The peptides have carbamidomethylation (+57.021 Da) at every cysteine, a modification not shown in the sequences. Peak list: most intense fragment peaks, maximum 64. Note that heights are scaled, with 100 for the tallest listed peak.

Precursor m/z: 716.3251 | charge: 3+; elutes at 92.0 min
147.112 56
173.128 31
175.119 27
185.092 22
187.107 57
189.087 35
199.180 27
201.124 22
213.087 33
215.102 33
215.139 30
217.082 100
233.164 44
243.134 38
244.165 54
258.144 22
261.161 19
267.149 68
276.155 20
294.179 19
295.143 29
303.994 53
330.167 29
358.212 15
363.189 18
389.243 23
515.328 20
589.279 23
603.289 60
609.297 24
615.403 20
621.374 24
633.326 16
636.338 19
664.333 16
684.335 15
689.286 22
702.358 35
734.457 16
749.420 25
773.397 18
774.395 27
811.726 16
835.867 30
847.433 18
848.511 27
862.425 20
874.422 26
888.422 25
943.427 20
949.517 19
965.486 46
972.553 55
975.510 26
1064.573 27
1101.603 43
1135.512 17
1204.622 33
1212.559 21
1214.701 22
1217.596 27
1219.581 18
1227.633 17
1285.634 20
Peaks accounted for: 147.112 [y(1)], 187.107 [a(2)], 215.102 [b(2)], 294.179 [y(2)], 636.338 [y(5)], 749.420 [y(6)], 965.486 [y(8)], 1212.559 [y(10)]
Candidate sequences: {"VDTDGNGYISCSELNDLFK": "high"}
PTMs: only the fixed ones; Mass error: +0.5 ppm; Cleavages seen: 7 of 18; From protein: Lymphocyte cytosolic protein 1 (LCP1, A0A3Q1LSN0); Location: 21-39; Taxon: Bos taurus; Observed mass: 2145.953 Da
Likely co-fragmented peptide: SELEDEILILEK (2+), giving 217.082 [b(2)], 276.155 [y(2)], 330.167 [b(3)], 615.403 [y(5)], 972.553 [y(8)], 1101.603 [y(9)]

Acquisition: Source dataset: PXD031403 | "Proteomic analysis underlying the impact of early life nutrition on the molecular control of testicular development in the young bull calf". The sample originates from Bos taurus. Experimental condition: material: testes parenchyma. Enzymatic digestion was performed using trypsin. Spectra from Q Exactive, fragmentation method HCD.